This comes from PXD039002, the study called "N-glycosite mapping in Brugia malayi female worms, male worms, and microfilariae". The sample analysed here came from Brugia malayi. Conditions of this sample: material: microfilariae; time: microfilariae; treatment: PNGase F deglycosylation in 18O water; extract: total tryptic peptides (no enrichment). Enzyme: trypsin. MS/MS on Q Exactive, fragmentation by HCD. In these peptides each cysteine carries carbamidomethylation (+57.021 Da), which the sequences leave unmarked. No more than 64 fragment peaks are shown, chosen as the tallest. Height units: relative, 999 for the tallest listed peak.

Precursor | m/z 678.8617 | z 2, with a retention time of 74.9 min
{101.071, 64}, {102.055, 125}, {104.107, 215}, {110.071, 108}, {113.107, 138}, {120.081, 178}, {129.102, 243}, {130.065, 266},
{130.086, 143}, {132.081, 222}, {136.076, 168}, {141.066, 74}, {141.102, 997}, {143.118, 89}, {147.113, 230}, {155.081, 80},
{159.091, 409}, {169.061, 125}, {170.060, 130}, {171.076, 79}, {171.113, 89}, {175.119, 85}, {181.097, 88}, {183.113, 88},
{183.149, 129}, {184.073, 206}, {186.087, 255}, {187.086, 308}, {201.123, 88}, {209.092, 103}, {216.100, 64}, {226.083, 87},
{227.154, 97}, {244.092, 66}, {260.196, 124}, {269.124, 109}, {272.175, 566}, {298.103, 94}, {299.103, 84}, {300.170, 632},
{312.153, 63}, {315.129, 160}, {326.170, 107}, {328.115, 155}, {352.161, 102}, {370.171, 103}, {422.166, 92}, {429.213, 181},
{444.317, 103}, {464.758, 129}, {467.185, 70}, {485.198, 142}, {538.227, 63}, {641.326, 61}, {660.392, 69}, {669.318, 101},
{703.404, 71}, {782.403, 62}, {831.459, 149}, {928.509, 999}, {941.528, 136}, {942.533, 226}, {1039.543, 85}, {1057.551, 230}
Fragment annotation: 147.113 [y1], 260.196 [y2], 444.317 [y4], 660.392 [y6], 831.459 [y8], 928.509 [y9], 464.758 [y9(2+)], 1057.551 [y10], 300.170 [b2], 429.213 [b3], 129.102 [y1-18], 130.086 [y1-17], 1039.543 [y10-18], 272.175 [a2], 269.124 [int PGN], 370.171 [int PGNT], 485.198 [int PGNTD], 102.055 [E immonium], 159.091 [W immonium]
Top candidate: LWEPGNTDALIK (prob. 0.99)
Modifications: none | Elemental formula: C62H97N15O19 | Calculated monoisotopic mass: 1355.7085 Da | Protein match: BMA-CASH-1 (Bma-cash-1, A0A0H5SKR8) | Species: Brugia malayi